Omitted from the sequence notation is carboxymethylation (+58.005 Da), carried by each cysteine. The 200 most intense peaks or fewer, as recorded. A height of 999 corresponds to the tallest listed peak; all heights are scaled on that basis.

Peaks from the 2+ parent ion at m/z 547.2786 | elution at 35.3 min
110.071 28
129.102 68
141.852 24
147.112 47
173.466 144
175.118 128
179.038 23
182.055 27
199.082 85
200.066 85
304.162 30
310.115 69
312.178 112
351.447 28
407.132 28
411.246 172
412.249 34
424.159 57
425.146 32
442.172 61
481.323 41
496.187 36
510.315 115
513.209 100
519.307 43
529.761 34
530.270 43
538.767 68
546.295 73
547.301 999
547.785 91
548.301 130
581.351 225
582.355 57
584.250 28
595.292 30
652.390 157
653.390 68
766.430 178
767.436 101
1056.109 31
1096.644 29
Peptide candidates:
#1 (fo)-NGQNAAVVHR [probable]
PTMs: formylation on the N-terminus
Molecular formula: C44H72N18O15
Theoretical neutral mass: 1092.5425 Da
Precursor error: +0.2 ppm
Bonds covered: 8 of 9
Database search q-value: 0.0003
Protein match: Torsin-1A-interacting protein 1 (TOR1AIP1, Q5JTV8)
Protein positions: 471-480
Precursor neutral mass: 1092.543 Da
Order taken from the database: N1-G2
Ion assignments: 110.071: immonium H, 175.118: y1, 182.055: b2-H2O, 200.066: b2, 310.115: b3-H2O, 312.178: y2, 411.246: y3, 412.249: y3 isotope, 424.159: b4-H2O, 425.146: b4-NH3, 442.172: b4, 510.315: y4, 513.209: b5, 538.767: precursor-NH3 2+, 581.351: y5, 582.355: y5 isotope, 652.390: y6, 653.390: y6 isotope, 766.430: y7, 767.436: y7 isotope

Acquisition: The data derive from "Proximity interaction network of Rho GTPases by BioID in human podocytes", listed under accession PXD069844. The sample derives from Homo sapiens. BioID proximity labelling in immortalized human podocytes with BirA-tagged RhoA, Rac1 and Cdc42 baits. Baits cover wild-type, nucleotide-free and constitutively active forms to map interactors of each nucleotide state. Conditions of this sample: material: immortalized podocytes, streptavidin pulldown; treatment: BioID bait Rac1; genotype: nucleotide-free mutant. Protease for the digest: trypsin. The peptides were measured on Orbitrap Fusion.